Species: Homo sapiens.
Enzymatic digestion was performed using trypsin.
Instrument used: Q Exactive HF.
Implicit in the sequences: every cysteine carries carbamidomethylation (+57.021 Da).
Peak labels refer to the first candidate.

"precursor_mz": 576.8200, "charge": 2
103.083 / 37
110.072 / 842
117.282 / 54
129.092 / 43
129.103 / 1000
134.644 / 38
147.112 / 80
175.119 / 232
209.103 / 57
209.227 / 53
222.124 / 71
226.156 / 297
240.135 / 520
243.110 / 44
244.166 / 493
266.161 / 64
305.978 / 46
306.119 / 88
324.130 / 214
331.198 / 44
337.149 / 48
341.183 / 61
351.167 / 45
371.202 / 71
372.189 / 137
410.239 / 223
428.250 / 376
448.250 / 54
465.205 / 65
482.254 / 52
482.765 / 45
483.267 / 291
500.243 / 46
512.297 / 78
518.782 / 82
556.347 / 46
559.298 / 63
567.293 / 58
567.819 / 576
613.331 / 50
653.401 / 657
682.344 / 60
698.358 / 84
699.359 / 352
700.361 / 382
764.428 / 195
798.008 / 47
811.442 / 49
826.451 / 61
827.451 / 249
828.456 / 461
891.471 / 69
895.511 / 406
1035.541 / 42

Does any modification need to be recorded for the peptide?
No, there is none to report.

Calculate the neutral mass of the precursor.
Mass (neutral) 1151.625 Da, computed as (m/z − 1.00728) × 2.

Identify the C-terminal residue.
K (lysine).

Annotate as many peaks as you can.
y1 +K (147.11), y2 +P (244.17), y3 +S (331.20), y4 +P (428.25), y5 +K (556.35), y6 +P (653.40), y8 +NQ (895.51), y8 2+ (448.25), y9 2+ +K (512.30), b3 +EKN (372.19), b4 +Q (500.24), y1-H2O (129.10), y2-H2O (226.16), y4-H2O (410.24), y7-NH3 (764.43), b2-H2O (240.14), b8-H2O (891.47), parent-H2O 2+ (567.82), int. NQ (243.11), int. KNQ (371.20)

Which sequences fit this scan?
EKNQPKPSPK, 99%

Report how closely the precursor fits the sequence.
The m/z should be 576.8222 in theory, so the error is -3.8 ppm.

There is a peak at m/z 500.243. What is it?
Peak at m/z 500.243, assigned b4: the first 4 residues (EKNQ), charge 1+.

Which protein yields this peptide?
Alpha-2-macroglobulin receptor-associated protein (LRPAP1, P30533), residues 38 to 47.